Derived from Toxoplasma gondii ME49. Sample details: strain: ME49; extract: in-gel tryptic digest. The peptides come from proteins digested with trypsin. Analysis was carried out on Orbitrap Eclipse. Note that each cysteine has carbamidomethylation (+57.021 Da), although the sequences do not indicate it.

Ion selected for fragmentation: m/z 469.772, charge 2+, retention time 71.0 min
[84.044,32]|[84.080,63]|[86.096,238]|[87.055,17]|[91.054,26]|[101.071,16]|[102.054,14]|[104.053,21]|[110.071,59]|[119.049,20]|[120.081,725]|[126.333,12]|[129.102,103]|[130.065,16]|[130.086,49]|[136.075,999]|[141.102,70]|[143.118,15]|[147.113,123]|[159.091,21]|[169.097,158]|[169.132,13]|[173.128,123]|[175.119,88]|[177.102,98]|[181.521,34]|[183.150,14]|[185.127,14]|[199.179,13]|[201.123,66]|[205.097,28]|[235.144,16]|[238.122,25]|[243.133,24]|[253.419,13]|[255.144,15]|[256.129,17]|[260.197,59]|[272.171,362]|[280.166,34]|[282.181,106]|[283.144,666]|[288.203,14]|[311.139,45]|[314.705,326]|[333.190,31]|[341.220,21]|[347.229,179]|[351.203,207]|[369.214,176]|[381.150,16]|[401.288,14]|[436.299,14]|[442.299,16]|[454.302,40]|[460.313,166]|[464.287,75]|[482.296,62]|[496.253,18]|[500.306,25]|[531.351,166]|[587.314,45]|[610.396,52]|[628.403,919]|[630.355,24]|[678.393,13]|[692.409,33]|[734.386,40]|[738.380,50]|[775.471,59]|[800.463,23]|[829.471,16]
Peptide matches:
- YFPALSLK (prob. 0.99)
Chemical formula: C47H71N9O11
Theoretical neutral mass: 937.5273 Da
Share of listed intensity explained: 76%
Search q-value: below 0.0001
Taxon: Toxoplasma gondii
Marked peaks: [(147.113, "y1"), (260.197, "y2"), (347.229, "y3"), (460.313, "y4"), (531.351, "y5"), (628.403, "y6"), (314.705, "y6++"), (775.471, "y7"), (311.139, "b2"), (129.102, "y1-H2O"), (130.086, "y1-NH3"), (442.299, "y4-H2O"), (610.396, "y6-H2O"), (283.144, "a2"), (141.102, "internal PA-CO"), (169.097, "internal PA"), (173.128, "internal LS-CO"), (185.127, "internal AL"), (201.123, "internal LS"), (282.181, "internal PAL"), (369.214, "internal PALS"), (482.296, "internal PALSL"), (84.080, "immonium K-NH3"), (86.096, "immonium L/I"), (120.081, "immonium F"), (136.075, "immonium Y")]